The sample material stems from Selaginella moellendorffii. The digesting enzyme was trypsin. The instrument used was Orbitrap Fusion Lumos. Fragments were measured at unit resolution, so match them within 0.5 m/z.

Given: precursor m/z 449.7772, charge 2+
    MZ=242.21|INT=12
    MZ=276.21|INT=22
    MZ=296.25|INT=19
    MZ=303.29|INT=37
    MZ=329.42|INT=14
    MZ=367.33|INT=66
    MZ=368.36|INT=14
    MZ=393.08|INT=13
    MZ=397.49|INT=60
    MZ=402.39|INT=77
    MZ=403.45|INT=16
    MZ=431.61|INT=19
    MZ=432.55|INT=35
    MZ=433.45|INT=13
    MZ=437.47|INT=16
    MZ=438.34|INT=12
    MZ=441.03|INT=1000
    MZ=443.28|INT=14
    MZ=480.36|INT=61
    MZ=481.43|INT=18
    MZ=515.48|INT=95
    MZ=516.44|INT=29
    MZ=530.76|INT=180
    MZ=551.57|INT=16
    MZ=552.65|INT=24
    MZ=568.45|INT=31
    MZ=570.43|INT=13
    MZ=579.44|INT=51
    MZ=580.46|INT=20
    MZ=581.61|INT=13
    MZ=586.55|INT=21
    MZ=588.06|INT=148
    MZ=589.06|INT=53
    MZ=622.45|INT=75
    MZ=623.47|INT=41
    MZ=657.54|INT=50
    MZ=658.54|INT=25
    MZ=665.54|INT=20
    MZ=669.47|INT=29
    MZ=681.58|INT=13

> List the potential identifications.
* QIAALVQR (high)

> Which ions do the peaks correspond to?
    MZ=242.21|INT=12 ?
    MZ=276.21|INT=22 ?
    MZ=296.25|INT=19 ?
    MZ=303.29|INT=37 y2
    MZ=329.42|INT=14 ?
    MZ=367.33|INT=66 b4-NH3
    MZ=368.36|INT=14 b4-NH3 M+1
    MZ=393.08|INT=13 ?
    MZ=397.49|INT=60 ?
    MZ=402.39|INT=77 y3
    MZ=403.45|INT=16 y3 M+1
    MZ=431.61|INT=19 ?
    MZ=432.55|INT=35 ?
    MZ=433.45|INT=13 ?
    MZ=437.47|INT=16 ?
    MZ=438.34|INT=12 ?
    MZ=441.03|INT=1000 p-H2O++
    MZ=443.28|INT=14 ?
    MZ=480.36|INT=61 b5-NH3
    MZ=481.43|INT=18 b5-NH3 M+1
    MZ=515.48|INT=95 y4
    MZ=516.44|INT=29 y4 M+1
    MZ=530.76|INT=180 ?
    MZ=551.57|INT=16 ?
    MZ=552.65|INT=24 ?
    MZ=568.45|INT=31 ?
    MZ=570.43|INT=13 ?
    MZ=579.44|INT=51 b6-NH3
    MZ=580.46|INT=20 b6-NH3 M+1
    MZ=581.61|INT=13 ?
    MZ=586.55|INT=21 y5
    MZ=588.06|INT=148 ?
    MZ=589.06|INT=53 ?
    MZ=622.45|INT=75 ?
    MZ=623.47|INT=41 ?
    MZ=657.54|INT=50 y6
    MZ=658.54|INT=25 y6 M+1
    MZ=665.54|INT=20 ?
    MZ=669.47|INT=29 ?
    MZ=681.58|INT=13 ?